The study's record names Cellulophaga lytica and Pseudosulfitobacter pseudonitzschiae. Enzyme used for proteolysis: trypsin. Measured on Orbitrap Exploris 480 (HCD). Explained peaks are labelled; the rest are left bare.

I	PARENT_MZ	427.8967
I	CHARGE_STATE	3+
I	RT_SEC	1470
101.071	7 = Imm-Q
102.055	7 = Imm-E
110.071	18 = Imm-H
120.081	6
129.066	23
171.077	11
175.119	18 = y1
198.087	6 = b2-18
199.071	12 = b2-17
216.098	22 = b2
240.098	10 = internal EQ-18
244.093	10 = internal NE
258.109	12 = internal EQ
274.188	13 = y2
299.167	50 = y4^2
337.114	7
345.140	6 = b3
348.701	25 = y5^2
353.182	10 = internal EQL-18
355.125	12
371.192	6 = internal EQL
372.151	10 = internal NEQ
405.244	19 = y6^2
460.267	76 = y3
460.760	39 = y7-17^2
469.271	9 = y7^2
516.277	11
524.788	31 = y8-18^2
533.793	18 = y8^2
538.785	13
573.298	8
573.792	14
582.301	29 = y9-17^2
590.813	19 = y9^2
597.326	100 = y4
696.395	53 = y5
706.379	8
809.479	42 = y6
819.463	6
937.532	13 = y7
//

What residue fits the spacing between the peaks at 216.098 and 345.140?
The step is 129.042; glutamate (E) has residue mass 129.043 and matches it.

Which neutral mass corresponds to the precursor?
Result 1280.668 Da; calc: (m/z − 1.00728) × 3.

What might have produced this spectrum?
TNEQLVHWVR (0.99)

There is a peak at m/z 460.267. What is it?
The peak at m/z 460.267 is assigned to y3, which represents the last 3 residues (WVR), charge 1+.

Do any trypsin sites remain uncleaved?
There are none.

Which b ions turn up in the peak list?
b2 and b3.